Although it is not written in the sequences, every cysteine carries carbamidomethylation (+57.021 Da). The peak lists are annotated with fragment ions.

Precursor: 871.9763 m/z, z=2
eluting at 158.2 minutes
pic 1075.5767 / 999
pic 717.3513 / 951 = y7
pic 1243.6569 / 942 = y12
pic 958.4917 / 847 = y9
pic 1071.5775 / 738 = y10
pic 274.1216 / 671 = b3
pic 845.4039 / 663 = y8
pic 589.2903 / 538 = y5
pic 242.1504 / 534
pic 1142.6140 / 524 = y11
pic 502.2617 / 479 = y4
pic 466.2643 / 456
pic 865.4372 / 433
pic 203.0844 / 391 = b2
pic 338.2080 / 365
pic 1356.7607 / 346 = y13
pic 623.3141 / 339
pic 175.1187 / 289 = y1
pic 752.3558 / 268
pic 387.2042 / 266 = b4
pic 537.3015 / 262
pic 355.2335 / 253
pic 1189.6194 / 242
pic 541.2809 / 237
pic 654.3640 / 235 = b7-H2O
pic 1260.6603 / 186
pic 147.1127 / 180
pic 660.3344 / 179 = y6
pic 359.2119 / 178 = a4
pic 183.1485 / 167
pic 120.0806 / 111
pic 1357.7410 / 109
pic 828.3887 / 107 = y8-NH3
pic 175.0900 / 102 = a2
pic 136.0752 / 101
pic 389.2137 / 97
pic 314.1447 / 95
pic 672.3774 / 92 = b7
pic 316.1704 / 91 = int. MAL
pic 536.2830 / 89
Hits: {"AMALLTALLQGASPTER": "secure, 99%"}
Mods: none
Elemental formula: C75H131N21O24S
Precursor error: -0.9 ppm
Backbone bonds with an ion: 13 of 16
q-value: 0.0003
Taxon: Mus musculus
Residues the ladder does not order: A1-M2, P14-E16
Apparently also in the isolation window: QLLQANPILESFGNAK [z=2] - 147.1127 = y1, 242.1504 = b2, 355.2335 = b3, 389.2137 = y4, 536.2830 = y5, 623.3141 = y6, 752.3558 = y7, 865.4372 = y8, 1075.5767 = y10, 1189.6194 = y11, 1260.6603 = y12

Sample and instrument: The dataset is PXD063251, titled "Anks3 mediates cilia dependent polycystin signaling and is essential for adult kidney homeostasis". Species sampled: Mus musculus. Sample details: strain: Pkd1 flox/flox; Pax8rtTA; TetOCre; material: primary kidney cell culture; extract: anti-Anks3 immunoprecipitate, 75 kDa gel band. The digest was prepared with trypsin. The experiment used Q Exactive Plus as its mass spectrometer.